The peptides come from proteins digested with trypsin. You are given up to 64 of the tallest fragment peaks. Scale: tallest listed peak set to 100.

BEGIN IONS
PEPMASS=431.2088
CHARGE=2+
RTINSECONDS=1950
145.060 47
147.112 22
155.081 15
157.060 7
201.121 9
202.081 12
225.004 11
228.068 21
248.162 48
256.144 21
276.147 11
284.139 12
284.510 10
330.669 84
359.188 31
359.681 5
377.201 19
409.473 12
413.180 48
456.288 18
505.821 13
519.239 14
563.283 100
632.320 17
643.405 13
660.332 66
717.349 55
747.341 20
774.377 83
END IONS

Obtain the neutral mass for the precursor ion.
The neutral mass is 860.403 Da, from (m/z − 1.00728) × 2.

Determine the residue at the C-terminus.
That is lysine (K).

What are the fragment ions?
147.11 y1 +K, 248.16 y2 +T, 377.20 y3 +E, 563.28 y4 +W, 660.33 y5 +P, 330.67 y5(2+), 717.35 y6 +G, 774.38 y7 +G, 145.06 b2 +SG, 202.08 b3 +G, 155.08 int. GP, 256.14 int. PW-CO, 284.14 int. PW, 413.18 int. PWE

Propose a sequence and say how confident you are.
SGGPWETK 0.99

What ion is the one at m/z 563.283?
The ion at m/z 563.283 is y4, corresponding to the last 4 residues (WETK), charge 1+.

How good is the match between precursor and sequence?
Theory gives m/z 431.2087; the error is then +0.2 ppm.

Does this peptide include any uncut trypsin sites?
Zero.

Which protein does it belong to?
Cleavage and polyadenylation specificity factor subunit 1 (CPSF160, Q9FGR0), residues 1093 to 1100 (shared; other genes: 3).